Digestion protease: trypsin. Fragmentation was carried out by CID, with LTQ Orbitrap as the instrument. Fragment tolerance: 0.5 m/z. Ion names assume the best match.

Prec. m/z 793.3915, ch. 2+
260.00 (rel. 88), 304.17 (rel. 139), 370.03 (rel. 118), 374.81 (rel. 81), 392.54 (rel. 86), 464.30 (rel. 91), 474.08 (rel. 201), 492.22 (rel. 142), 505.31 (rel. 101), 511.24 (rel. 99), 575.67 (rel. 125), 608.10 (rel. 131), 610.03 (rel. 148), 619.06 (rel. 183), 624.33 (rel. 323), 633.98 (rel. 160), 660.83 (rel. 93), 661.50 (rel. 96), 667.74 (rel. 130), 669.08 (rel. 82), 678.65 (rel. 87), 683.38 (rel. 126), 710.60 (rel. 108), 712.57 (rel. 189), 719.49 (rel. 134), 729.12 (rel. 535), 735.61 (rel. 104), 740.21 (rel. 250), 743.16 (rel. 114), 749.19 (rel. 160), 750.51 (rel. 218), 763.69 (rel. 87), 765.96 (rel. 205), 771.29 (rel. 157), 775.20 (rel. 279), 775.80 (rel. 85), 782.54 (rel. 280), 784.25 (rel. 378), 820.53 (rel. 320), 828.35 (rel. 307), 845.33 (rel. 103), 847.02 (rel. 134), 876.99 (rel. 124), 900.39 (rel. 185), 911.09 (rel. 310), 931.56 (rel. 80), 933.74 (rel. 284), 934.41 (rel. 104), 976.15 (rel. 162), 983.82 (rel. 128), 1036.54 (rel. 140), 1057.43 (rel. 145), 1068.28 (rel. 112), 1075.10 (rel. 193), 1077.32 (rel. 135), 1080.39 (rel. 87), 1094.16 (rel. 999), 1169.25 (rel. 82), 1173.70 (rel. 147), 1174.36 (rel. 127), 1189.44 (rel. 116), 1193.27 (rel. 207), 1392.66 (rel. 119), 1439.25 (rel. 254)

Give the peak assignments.
610.03,y5
820.53,y7
934.41,y8
1094.16,y9
1193.27,y10
683.38,y12^2
765.96,b7
976.15,b9
1075.10,b10
1189.44,b11
1439.25,b13
374.81,b4-18
633.98,b6-18
784.25,p-18^2

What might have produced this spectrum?
  GYTAVC[Carbamidomethyl]NPIVNSYK: 99%

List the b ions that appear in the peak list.
b7, b9, b10, b11 and b13.

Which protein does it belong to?
Glutamine synthetase (C8U37_111101, A0A2T5IJL2), residues 284 to 297.